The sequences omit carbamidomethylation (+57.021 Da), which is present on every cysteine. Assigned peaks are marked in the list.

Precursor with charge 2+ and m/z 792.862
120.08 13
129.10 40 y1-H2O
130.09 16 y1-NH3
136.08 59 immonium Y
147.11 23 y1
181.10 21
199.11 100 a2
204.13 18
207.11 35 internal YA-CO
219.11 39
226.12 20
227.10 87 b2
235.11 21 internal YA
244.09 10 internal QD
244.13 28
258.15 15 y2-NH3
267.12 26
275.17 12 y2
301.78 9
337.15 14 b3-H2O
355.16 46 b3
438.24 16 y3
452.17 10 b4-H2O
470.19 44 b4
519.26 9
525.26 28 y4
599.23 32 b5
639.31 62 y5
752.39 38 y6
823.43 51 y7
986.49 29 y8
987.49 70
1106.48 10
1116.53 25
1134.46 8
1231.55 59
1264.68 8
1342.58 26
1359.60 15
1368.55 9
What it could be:
1. (+26)-EAQDEYAINSYQK (90%)
Theoretical neutral mass: 1583.7104 Da; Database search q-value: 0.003; Organism: Sordaria macrospora; Precursor neutral mass: 1583.709 Da; Order not fixed by the main ion series: E1-A2

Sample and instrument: The sample is from Sordaria macrospora. Sample conditions: strain: R19027 (wild type); genotype: wild type; genome: PRJNA391581; material: mycelium; time: 7 days; medium: BMM liquid medium; method: trypsin digestion, pH 8. Protein cleavage by trypsin.